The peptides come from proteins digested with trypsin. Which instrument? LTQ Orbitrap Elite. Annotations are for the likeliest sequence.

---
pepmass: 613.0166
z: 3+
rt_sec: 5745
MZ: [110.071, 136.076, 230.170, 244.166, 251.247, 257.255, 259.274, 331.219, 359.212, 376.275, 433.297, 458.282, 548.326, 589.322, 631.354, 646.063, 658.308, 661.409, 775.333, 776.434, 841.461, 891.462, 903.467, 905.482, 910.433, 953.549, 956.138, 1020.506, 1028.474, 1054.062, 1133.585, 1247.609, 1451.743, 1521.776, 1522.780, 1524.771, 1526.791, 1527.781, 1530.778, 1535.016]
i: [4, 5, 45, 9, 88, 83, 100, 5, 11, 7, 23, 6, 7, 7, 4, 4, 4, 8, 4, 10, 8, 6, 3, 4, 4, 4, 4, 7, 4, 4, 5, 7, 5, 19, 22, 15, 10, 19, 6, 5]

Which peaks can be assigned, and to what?
y1 (376.28), y2 (433.30), y3 (548.33), y4 (661.41), y5 (776.43), y6 (891.46), b1 (359.21), b2 (458.28), b3 (589.32), a1 (331.22), cleaved tag (230.17)

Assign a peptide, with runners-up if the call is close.
(+229.16)-EVMK(+229.16)DDLDGK(+229.16) 99%

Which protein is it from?
HSac2 domain-containing protein (MGAL_10B085718, A0A8B6HL43), residues 110 to 119.